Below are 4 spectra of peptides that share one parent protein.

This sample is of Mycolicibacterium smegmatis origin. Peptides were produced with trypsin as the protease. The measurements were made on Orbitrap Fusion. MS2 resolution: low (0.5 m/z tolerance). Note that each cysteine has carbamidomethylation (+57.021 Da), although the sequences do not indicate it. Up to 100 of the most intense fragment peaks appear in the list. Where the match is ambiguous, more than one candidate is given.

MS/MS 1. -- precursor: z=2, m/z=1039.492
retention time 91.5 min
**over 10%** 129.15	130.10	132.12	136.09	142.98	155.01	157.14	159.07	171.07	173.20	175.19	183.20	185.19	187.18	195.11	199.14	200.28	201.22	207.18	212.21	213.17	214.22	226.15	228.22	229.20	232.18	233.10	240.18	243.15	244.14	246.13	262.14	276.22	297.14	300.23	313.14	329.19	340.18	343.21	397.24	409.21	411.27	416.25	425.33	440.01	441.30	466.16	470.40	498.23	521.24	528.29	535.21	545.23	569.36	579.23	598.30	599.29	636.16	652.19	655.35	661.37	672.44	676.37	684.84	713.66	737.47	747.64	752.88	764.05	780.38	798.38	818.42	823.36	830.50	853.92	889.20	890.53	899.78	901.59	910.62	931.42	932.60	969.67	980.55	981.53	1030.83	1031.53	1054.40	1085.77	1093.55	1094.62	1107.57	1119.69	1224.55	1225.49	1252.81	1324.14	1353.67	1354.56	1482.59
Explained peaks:
| m/z | ion |
|---|---|
| 175.19 | y_1 |
| 262.14 | y_2 |
| 409.21 | y_3 |
| 466.16 | y_4 |
| 652.19 | y_5 |
| 780.38 | y_6 |
| 980.55 | y_8 |
| 1093.55 | y_9 |
| 1224.55 | y_10 |
| 1353.67 | y_11 |
| 199.14 | b_2 |
| 313.14 | b_3 |
| 441.30 | b_4 |
| 498.23 | b_5 |
| 157.14 | y_1-H2O |
| 579.23 | b_6-H2O |
| 171.07 | a_2 |
| 569.36 | a_6 |
| 159.07 | imm(W) |
| 981.53 | y_8+i |
| 1094.62 | y_9+i |
| 1225.49 | y_10+i |
| 1354.56 | y_11+i |
Top hit: TPNQGVGAEMIAEQWGFSR, 0.99

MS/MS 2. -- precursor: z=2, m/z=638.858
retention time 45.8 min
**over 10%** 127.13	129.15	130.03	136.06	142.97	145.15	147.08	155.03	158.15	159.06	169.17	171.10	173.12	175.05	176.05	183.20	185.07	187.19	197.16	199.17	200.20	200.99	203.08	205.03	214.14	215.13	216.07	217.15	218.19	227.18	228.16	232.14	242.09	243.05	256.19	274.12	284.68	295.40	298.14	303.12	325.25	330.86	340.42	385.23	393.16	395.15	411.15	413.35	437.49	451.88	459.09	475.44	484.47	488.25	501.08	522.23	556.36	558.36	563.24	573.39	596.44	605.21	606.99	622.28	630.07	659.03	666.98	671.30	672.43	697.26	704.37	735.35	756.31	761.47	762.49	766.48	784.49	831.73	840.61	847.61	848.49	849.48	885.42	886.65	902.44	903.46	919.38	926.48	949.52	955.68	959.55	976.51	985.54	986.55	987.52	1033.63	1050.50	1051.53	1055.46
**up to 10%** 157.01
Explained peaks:
| m/z | ion |
|---|---|
| 175.05 | y_1 |
| 459.09 | y_3 |
| 622.28 | y_4 |
| 735.35 | y_5 |
| 848.49 | y_6 |
| 949.52 | y_7 |
| 475.44 | y_7^2 |
| 1050.50 | y_8 |
| 227.18 | b_2 |
| 605.21 | y_4-NH3 |
| 199.17 | a_2 |
| 630.07 | precursor-H2O^2 |
| 136.06 | imm(Y) |
| 1051.53 | y_8+i |
Top hit: ILTTLLYHM[+15.9949]R, 0.99

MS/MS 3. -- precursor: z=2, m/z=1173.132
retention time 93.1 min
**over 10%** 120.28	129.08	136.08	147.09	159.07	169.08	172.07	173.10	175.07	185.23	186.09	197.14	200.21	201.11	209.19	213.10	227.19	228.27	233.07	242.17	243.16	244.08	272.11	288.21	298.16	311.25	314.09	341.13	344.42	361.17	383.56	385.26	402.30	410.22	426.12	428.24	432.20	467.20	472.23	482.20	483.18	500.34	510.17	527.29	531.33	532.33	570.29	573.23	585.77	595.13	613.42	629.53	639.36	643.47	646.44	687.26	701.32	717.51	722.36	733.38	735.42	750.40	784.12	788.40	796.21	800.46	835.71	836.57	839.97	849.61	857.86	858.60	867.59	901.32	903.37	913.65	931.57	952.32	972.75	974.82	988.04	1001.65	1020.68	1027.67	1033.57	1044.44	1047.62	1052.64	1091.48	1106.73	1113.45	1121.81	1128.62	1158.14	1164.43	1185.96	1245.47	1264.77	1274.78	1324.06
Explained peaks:
| m/z | ion |
|---|---|
| 175.07 | y_1 |
| 573.23 | y_5 |
| 687.26 | y_6 |
| 800.46 | y_7 |
| 1027.67 | y_9 |
| 172.07 | b_2 |
| 243.16 | b_3 |
| 500.34 | b_6 |
| 613.42 | b_7 |
| 750.40 | b_8 |
| 1047.62 | b_11 |
| 385.26 | y_3-H2O |
| 426.12 | b_5-NH3 |
| 482.20 | b_6-H2O |
| 483.18 | b_6-NH3 |
| 733.38 | b_8-NH3 |
| 901.32 | b_10-NH3 |
| 472.23 | a_6 |
| 722.36 | a_8 |
| 1164.43 | precursor-H2O^2 |
Top hit: NGALSGIHPAELSAQVLNGLVER, 0.99

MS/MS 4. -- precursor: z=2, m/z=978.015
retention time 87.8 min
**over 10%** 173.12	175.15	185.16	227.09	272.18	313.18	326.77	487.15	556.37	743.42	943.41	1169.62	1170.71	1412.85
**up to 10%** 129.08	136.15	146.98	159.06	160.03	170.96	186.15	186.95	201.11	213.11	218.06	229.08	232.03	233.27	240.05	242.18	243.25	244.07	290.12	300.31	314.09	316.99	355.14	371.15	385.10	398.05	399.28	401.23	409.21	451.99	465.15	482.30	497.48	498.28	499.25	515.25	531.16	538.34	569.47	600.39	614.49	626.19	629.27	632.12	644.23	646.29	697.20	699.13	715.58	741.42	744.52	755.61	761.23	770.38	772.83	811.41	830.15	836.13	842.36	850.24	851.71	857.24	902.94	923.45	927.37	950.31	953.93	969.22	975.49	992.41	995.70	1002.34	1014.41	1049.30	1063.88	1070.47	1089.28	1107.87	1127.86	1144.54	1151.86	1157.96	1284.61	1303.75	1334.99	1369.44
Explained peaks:
| m/z | ion |
|---|---|
| 175.15 | y_1 |
| 290.12 | y_2 |
| 646.29 | y_6 |
| 743.42 | y_7 |
| 943.41 | y_9 |
| 1169.62 | y_11 |
| 1412.85 | y_13 |
| 173.12 | b_2 |
| 272.18 | b_3 |
| 600.39 | b_7 |
| 629.27 | y_6-NH3 |
| 515.25 | a_6 |
| 159.06 | imm(W) |
| 744.52 | y_7+i |
| 1170.71 | y_11+i |
Top hit: TAVLSAGWPETVPGVTVDR, 0.99

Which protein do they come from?
Acyl-CoA dehydrogenase (MSMEG_5199, A0R2Q7).

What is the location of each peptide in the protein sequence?
NGALSGIHPAELSAQVLNGLVER (18-40), TAVLSAGWPETVPGVTVDR (69-87), TPNQGVGAEMIAEQWGFSR (146-164), ILTTLLYHMR (350-359).

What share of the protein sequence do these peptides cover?
They account for 71 of the protein's 385 residues (18%).